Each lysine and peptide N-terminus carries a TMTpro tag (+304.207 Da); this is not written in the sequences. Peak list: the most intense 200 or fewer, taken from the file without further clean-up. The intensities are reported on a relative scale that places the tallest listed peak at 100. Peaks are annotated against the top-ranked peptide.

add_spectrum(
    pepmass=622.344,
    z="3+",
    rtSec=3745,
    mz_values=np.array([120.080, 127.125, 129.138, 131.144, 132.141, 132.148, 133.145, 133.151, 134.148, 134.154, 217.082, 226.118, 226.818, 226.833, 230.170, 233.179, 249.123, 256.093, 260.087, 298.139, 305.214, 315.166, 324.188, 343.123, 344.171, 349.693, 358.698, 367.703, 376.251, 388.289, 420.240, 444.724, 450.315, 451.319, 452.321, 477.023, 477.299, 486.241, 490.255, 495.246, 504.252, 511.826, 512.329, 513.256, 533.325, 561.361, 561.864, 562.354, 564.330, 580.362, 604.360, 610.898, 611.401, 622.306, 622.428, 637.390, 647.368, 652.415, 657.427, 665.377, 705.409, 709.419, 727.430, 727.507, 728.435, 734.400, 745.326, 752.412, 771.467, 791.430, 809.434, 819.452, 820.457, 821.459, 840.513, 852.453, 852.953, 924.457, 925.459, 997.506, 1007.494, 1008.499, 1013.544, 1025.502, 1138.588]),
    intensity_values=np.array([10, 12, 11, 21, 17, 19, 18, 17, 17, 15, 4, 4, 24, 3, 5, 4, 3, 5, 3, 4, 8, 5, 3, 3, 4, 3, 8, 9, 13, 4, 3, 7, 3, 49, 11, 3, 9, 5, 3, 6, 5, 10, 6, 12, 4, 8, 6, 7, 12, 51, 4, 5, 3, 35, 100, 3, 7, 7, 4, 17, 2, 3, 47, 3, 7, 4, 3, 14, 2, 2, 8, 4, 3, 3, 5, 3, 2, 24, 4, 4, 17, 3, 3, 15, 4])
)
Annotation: [(120.080, "immonium F"), (127.125, "reporter ion"), (129.138, "reporter ion"), (131.144, "reporter ion"), (132.141, "reporter ion"), (132.148, "reporter ion"), (133.145, "reporter ion"), (133.151, "reporter ion"), (134.148, "reporter ion"), (134.154, "reporter ion"), (217.082, "int. DT"), (260.087, "int. SGD"), (305.214, "intact tag"), (376.251, "b1"), (451.319, "y1"), (452.321, "y1 M+1"), (477.299, "b2"), (562.354, "y2-H2O"), (564.330, "b3"), (580.362, "y2"), (647.368, "b4-H2O"), (665.377, "b4"), (709.419, "y3-H2O"), (727.430, "y3"), (728.435, "y3 M+1"), (734.400, "b5-H2O"), (752.412, "b5"), (809.434, "b6"), (840.513, "y4"), (924.457, "b7"), (925.459, "b7 M+1"), (997.506, "a8"), (1007.494, "b8-H2O"), (1008.499, "b8-H2O M+1"), (1025.502, "b8"), (1138.588, "b9")]
Match: ATSTSGDTLFQ(deam)K
Posterior probability: 99%
Modifications: deamidation on Q11 | Monoisotopic mass: 1864.0075 Da | Matched intensity: 58% | Cleavages seen: 11 of 11

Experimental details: The protease used was trypsin. Analysis was carried out on Orbitrap Fusion Lumos.